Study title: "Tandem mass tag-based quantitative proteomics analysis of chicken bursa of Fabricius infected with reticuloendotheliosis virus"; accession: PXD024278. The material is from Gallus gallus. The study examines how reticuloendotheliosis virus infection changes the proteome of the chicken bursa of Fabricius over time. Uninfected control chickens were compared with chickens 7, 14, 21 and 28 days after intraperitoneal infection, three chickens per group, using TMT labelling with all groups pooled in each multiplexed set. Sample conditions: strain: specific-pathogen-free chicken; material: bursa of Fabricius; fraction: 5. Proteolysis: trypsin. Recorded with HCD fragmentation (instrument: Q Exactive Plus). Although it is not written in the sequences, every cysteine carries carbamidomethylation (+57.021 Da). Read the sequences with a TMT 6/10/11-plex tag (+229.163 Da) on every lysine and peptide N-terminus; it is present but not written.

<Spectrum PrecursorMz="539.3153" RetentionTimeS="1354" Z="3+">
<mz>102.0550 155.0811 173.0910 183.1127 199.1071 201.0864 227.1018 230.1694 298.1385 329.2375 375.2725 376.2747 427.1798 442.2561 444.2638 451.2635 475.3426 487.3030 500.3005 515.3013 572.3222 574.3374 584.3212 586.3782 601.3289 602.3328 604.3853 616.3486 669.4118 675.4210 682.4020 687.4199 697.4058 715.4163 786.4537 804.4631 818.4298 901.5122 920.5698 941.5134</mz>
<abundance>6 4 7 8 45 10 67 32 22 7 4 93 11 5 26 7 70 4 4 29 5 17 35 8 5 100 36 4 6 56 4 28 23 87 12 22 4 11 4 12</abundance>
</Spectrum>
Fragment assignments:
ion	m/z
b4	602.3328
y1	376.2747
b5	715.4163
y2	475.3426
int(PE)	227.1018
y4	675.4210
int(PE-CO)	199.1071
y3	604.3853
b4-H2O	584.3212
intact tag	230.1694
b3	515.3013
a5	687.4199
b2	444.2638
b5-H2O	697.4058
y5	804.4631
int(PEA)	298.1385
a4	574.3374
y5-H2O	786.4537
b7	941.5134
int(PEAE)	427.1798
y6	901.5122
int(EA)	201.0864
y3-H2O	586.3782
int(EA-CO)	173.0910
y6++	451.2635
b1	329.2375
imm(E)	102.0550
y6-H2O++	442.2561
a3	487.3030
Sequences that fit:
1. VDASLPEAEVK (very strong, 99%)
PTMs: only the fixed ones; Formula: C66[13C]8H124N14[15N]2O23; Monoisotopic mass: 1614.9234 Da; Share of listed intensity explained: 94%; Bond coverage: 10 of 10; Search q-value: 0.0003; Taxon: Gallus gallus